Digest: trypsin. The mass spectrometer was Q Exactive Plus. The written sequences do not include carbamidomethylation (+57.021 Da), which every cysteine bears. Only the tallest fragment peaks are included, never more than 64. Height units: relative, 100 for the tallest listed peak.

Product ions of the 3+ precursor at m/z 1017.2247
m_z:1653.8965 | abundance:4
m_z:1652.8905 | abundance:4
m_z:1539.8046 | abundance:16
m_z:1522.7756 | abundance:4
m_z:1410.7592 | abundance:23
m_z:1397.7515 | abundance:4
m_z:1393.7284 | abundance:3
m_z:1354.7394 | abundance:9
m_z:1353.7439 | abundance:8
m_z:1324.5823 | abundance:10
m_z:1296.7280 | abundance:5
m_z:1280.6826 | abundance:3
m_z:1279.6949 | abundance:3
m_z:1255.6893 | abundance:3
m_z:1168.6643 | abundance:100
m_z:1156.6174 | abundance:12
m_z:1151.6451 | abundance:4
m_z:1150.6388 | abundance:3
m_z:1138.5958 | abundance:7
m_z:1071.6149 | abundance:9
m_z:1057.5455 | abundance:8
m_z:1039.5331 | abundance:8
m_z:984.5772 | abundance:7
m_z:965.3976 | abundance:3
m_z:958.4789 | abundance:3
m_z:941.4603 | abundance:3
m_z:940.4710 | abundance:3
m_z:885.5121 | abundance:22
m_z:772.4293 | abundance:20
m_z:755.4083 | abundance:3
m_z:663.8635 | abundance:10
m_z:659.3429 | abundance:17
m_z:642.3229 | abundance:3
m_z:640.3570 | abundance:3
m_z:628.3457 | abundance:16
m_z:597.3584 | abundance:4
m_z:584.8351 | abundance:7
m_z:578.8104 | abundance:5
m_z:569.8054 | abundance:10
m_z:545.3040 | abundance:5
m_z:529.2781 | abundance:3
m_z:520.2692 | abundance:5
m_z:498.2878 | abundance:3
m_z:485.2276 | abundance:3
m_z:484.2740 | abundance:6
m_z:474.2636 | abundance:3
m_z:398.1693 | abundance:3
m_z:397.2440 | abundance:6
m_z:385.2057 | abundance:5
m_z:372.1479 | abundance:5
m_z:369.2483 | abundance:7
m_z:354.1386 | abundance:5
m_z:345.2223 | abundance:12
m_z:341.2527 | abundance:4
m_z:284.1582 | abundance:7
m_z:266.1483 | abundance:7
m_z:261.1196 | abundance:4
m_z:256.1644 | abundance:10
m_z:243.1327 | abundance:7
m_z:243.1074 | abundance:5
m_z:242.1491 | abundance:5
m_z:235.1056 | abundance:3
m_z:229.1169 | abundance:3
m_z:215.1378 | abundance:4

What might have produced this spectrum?
VVGIDLGTTNSVVAAIEGGQPSVIINAEGLR, 99%

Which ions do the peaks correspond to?
- y3, 345.2223
- y4, 474.2636
- y5, 545.3040
- y6, 659.3429
- y7, 772.4293
- y8, 885.5121
- y9, 984.5772
- y10, 1071.6149
- y11, 1168.6643
- y11^2, 584.8351
- y12, 1296.7280
- y13, 1353.7439
- y14, 1410.7592
- y15, 1539.8046
- y16, 1652.8905
- b3, 256.1644
- b4, 369.2483
- b5, 484.2740
- b6, 597.3584
- b11, 1057.5455
- b12, 1156.6174
- b13, 1255.6893
- b15, 1397.7515
- y6-17, 642.3229
- y7-17, 755.4083
- y11-17, 1151.6451
- y12-17, 1279.6949
- y12-17^2, 640.3570
- y14-17, 1393.7284
- y15-17, 1522.7756
- b11-18, 1039.5331
- b12-18, 1138.5958
- a4, 341.2527
- IE-28 internal, 215.1378
- ID internal, 229.1169
- VAA internal, 242.1491
- GGQ internal, 243.1074
- IE internal, 243.1327
- PSV-18 internal, 266.1483
- PSV internal, 284.1582
- EGGQ internal, 372.1479
- VGID internal, 385.2057
- PSVI internal, 397.2440
- y13 isotope, 1354.7394
- y16 isotope, 1653.8965